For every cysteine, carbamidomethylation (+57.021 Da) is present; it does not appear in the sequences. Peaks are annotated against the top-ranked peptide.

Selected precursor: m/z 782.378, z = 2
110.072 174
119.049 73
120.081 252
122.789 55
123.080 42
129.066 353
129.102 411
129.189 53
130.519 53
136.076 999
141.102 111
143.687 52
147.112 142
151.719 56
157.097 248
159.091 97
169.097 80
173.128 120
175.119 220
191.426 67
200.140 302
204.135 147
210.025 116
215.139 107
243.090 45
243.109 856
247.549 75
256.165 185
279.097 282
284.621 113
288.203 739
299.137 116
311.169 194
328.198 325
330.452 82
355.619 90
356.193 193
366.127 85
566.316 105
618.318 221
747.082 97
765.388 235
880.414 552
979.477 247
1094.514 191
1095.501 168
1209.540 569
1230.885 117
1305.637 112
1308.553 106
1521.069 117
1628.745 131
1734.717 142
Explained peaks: 175.12 y1, 288.20 y2, 618.32 y6, 765.39 y7, 880.41 y8, 979.48 y9, 1094.51 y10, 129.07 b2, 243.11 b3, 356.19 b4, 328.20 a4, 120.08 immonium F
Putative peptide: GANLNDVDFSGADLR
ID confidence: 90%
Formula: C65H102N20O25; Calculated monoisotopic mass: 1562.7325 Da; Matched intensity: 41%; Bond coverage: 10 of 14; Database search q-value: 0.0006; Precursor neutral mass: 1562.741 Da; Residues whose order the peaks leave open: G1-A2, S10-D13

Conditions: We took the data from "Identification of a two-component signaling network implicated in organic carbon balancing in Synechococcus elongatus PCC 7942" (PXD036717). The sample derives from Synechococcus elongatus PCC 7942 = FACHB-805. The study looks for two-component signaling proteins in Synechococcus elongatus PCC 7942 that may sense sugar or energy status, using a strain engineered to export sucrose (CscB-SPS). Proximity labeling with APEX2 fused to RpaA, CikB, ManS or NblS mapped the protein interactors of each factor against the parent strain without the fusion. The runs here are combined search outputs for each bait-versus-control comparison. Peptides were produced with trypsin as the protease. The experiment used Q Exactive as its mass spectrometer. Fragment m/z values are singly charged equivalents where a charge could be assigned, and as recorded otherwise.